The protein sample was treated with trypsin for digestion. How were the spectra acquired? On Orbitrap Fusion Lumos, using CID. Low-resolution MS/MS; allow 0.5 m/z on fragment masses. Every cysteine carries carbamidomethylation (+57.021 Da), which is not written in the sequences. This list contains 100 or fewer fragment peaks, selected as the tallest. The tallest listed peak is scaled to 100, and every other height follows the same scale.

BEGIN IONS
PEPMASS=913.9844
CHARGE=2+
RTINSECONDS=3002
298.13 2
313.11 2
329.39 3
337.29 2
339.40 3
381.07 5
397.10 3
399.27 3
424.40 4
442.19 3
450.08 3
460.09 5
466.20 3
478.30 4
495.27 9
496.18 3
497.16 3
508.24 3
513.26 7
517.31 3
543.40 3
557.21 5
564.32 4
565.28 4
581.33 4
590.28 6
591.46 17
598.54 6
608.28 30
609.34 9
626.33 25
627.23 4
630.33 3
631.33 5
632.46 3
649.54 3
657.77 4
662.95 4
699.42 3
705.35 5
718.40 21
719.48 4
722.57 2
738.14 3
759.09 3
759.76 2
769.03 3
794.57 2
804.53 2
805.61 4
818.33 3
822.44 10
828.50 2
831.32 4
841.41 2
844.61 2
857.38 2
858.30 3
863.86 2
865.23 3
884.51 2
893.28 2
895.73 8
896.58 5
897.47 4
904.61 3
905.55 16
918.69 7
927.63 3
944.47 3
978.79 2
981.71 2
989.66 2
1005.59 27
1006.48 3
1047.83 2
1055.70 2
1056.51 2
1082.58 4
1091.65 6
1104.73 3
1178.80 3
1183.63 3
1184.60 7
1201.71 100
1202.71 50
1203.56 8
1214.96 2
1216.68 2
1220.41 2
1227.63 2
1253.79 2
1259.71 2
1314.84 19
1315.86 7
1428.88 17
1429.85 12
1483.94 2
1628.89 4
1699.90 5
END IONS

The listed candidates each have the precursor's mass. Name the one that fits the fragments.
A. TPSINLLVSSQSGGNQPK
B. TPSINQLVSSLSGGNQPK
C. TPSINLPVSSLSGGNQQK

The answer is C.

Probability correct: 0.99
Assignments:
mz,ion
399.27,b4
495.27,b5-18
513.26,b5
517.31,y4
598.54,a6
608.28,b6-18
626.33,b6
627.23,b6 isotope
631.33,y6
632.46,y6 isotope
705.35,b7-18
718.40,y7
719.48,y7 isotope
794.57,a8
804.53,b8-18
805.61,b8-17
822.44,b8
918.69,y9
1005.59,y10
1006.48,y10 isotope
1091.65,b11-18
1104.73,y11
1178.80,b12-18
1183.63,y12-18
1184.60,y12-17
1201.71,y12
1202.71,y12 isotope
1253.79,b13
1314.84,y13
1315.86,y13 isotope
1428.88,y14
1429.85,y14 isotope
1628.89,y16